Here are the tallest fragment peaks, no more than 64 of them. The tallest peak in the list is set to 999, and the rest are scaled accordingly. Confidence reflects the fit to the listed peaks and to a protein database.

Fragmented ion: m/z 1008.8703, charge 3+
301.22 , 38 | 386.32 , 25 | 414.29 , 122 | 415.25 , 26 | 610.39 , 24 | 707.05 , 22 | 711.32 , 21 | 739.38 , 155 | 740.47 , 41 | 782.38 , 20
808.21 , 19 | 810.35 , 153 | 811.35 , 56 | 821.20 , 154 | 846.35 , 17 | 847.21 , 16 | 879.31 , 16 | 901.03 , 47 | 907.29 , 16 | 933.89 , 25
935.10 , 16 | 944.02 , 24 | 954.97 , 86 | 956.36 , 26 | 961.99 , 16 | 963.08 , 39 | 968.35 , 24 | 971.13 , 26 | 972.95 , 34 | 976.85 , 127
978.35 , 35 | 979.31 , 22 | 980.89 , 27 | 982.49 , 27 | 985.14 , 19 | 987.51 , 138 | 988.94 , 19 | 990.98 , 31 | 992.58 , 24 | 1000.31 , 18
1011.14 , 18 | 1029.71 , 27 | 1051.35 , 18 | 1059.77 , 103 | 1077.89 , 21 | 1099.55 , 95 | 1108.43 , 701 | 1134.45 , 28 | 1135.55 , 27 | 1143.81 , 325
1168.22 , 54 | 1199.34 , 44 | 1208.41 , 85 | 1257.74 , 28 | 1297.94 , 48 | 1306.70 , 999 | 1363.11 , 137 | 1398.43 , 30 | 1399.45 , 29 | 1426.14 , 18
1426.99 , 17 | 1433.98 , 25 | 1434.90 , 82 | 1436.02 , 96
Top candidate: [TMT6plex]-ALPVEAPPPGPEGAPSAPRPVPGAC[Carbamidomethyl]FTR (confidence 99%)
PTMs: a TMT 6/10/11-plex tag on the N-terminus and carbamidomethylation on C25
Bonds covered: 8 of 27
From protein: Protein adenylyltransferase SelO, mitochondrial (SELENOO, Q9BVL4)
Organism: Homo sapiens
Order not fixed by the main ion series: P3-V4, P7-G10, P11-E12, G13-P22, G23-R28
Ion assignments: 711.32 -> y6, 821.20 -> y16++, 933.89 -> y18++, 1108.43 -> y22++, 1143.81 -> y23++, 1208.41 -> y24++, 1363.11 -> y27++, 301.22 -> b1, 414.29 -> b2, 610.39 -> b4, 739.38 -> b5, 810.35 -> b6, 386.32 -> a2, 987.51 -> y9-NH3 or b8-NH3, 1059.77 -> b20++ or y21++, 1099.55 -> y22-NH3++ or y22-H2O++, 415.25 -> b2 isotope, 740.47 -> b5 isotope, 811.35 -> b6 isotope

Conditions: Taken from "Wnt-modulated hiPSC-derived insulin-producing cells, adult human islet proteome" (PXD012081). Organism: Homo sapiens. Sample details: run type: fraction series; material: hiPSC-derived pancreatic endocrine cells and adult pancreatic islets (mixed in TMT pool); extract: basic pH reversed-phase peptide fraction. Protease used: trypsin. Recorded with CID fragmentation (instrument: Orbitrap Fusion). MS2 resolution: low (0.5 m/z tolerance).